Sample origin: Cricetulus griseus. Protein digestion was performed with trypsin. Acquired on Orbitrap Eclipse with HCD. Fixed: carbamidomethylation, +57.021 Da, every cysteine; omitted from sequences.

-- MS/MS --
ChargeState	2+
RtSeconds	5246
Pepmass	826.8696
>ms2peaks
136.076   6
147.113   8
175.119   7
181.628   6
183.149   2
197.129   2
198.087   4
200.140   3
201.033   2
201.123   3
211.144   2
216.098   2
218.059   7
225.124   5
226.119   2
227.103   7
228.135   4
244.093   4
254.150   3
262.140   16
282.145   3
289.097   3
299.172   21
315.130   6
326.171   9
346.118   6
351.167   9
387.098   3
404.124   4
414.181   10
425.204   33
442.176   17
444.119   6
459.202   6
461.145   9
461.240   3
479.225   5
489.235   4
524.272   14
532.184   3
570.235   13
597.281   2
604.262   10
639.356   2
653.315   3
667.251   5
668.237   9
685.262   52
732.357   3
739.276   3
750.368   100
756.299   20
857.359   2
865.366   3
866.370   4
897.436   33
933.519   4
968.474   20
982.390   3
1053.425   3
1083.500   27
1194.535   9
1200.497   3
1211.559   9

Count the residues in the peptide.
Residue count: 14.

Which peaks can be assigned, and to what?
750.37 y6; 685.26 b6; 425.20 y3; 897.44 y7; 1083.50 y9; 968.47 y8; 756.30 b7; 442.18 b4; 262.14 y2; 524.27 y4; 570.24 b5; 414.18 a4; 604.26 int PEVYD; 461.15 int GCQD; 1194.54 y10-NH3; 326.17 int PEV; 1211.56 y10; 668.24 b6-NH3; 147.11 y1; 218.06 int GC; 227.10 int PE; 346.12 int GCQ; 315.13 int QDA; 136.08 imm Y; 459.20 int LGCQ; 667.25 b6-H2O; 225.12 b2; 244.09 int QD; 404.12 int CQD; 489.24 int PEVY; 653.32 y5; 289.10 int CQ; 732.36 y6-H2O; 254.15 a3; 282.15 b3; 739.28 b7-NH3; 597.28 y10-H2O 2+; 216.10 int QD-CO; 197.13 a2

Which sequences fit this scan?
[Gln->pyro-Glu]-QLGCQDAFPEVYDK
Estimated probability: 0.99

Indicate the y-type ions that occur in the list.
y1, y2, y3, y4, y5, y6, y7, y8, y9 and y10.

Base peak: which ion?
m/z 750.368 is assigned as y6, that is, the last 6 residues (PEVYDK), charge 1+.

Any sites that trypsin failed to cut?
Zero.